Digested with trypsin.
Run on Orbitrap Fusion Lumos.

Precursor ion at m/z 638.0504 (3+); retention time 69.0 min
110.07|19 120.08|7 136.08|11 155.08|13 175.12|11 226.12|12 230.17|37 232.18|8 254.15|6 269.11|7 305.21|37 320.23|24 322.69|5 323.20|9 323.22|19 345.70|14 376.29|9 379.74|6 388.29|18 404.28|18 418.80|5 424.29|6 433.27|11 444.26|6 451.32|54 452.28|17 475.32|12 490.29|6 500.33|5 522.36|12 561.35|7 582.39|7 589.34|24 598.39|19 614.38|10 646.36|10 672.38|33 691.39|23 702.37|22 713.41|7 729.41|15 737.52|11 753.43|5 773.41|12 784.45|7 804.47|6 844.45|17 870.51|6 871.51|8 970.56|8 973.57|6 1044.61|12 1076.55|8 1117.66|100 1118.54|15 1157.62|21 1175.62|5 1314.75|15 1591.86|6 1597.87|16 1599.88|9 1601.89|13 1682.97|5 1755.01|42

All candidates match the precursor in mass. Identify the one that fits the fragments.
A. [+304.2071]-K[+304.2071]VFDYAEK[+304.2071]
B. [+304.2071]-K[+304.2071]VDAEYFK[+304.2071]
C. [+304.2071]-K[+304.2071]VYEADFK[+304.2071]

C fits best. Series b and y, matched ions: 5 for A, 7 for B and 10 for C.

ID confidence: 0.99
Assigned peaks:
ion	m/z
y_1	451.32
cleaved tag	305.21
y_2	598.39
b_6	1314.75
imm(Y)	136.08
b_1	737.52
y_6	1076.55
imm(F)	120.08
y_3	713.41
y_4	784.45
b_2(2+)	418.80
y_7	1175.62
b_3(2+)	500.33